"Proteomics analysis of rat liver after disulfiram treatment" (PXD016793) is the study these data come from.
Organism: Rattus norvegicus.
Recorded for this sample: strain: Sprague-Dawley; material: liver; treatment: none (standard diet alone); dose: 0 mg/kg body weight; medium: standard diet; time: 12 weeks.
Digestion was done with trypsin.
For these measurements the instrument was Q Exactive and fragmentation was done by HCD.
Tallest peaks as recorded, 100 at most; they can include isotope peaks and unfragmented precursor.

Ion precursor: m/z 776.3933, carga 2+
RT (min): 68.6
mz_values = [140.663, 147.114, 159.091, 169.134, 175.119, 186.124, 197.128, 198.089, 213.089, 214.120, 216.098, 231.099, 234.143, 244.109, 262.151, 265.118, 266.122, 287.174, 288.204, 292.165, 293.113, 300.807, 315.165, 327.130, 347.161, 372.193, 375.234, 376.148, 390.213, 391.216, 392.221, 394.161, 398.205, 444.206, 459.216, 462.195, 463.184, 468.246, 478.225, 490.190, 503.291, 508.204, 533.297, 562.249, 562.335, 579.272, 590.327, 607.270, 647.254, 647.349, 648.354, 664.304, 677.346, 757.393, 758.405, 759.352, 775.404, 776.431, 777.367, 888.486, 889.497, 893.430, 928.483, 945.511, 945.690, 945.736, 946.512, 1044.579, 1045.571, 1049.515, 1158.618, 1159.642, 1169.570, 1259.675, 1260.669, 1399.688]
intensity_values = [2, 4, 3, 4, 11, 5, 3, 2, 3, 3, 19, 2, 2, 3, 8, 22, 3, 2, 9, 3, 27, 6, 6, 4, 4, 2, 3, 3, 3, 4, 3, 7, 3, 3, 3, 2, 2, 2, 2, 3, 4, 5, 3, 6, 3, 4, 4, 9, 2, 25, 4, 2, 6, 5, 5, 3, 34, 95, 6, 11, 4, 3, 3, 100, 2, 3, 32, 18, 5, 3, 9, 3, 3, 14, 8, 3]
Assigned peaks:
- y1+, 175.119
- y2+, 262.151
- y3+, 375.234
- y4+, 503.291
- y5+, 590.327
- y6+, 647.349
- y8+, 888.486
- y9+, 945.511
- y10+, 1044.579
- y11+, 1158.618
- y12+, 1259.675
- b2+, 293.113
- b3+, 394.161
- b4+, 508.204
- b5+, 607.270
- b6+, 664.304
- y7-H2O+, 757.393
- y9-NH3+, 928.483
- b3-H2O+, 376.148
- b4-H2O+, 490.190
- a2+, 265.118
- int(NV-CO), 186.124
- int(TN-H2O), 198.089
- int(ET-H2O), 213.089
- int(NV), 214.120
- int(TN), 216.098
- int(ET), 231.099
- int(TNV), 315.165
- int(ETNV), 444.206
- a2+ isotope, 266.122
- y6+ isotope, 648.354
- y8+ isotope, 889.497
- y9+ isotope, 946.512
- y12+ isotope, 1260.669
Peptide call: YETNVGIQGSQLSR
Est. probability: 0.99
Modifications: none
Chemical formula: C65H106N20O24
Intensity explained: 59%
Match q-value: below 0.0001
Measured neutral mass: 1550.772 Da